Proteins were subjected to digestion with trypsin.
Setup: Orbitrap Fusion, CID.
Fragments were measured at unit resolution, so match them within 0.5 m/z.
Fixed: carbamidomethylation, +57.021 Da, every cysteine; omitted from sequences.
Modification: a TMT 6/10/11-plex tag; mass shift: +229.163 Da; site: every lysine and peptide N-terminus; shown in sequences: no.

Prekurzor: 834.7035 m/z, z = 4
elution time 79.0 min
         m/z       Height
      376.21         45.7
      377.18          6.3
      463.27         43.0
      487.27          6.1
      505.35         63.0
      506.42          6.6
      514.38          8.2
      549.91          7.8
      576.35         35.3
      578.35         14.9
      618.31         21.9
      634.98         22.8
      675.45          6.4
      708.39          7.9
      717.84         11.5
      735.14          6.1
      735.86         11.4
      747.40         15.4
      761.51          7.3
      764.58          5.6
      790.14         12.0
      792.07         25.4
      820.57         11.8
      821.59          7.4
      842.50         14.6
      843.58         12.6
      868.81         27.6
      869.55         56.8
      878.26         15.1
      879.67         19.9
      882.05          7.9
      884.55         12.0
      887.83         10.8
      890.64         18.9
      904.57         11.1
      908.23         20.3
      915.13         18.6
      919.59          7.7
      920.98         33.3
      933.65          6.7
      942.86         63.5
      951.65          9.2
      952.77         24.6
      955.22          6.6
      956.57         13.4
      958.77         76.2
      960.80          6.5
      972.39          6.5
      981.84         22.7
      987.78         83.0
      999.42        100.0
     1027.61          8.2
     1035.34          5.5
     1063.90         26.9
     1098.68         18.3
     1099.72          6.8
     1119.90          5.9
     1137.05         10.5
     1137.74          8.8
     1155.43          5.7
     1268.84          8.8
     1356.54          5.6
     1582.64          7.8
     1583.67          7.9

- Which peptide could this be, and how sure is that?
  - NLVSEAIAAGIFNDLGSGSNIDLCVISK (prob. 0.99)

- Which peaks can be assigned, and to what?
  376.21  y1
377.18  y1 iso1
463.27  y2
514.38  b8²⁺
549.91  b9²⁺
576.35  y3
578.35  b10²⁺
634.98  b11²⁺
675.45  y4
708.39  b12²⁺
717.84  y11²⁺
761.51  y12²⁺
790.14  y13²⁺
879.67  b15²⁺
908.23  b16²⁺
951.65  b17²⁺
956.57  b7
1027.61  b8
1098.68  b9
1099.72  b9 iso1
1119.90  y19²⁺
1137.05  b21²⁺
1268.84  b11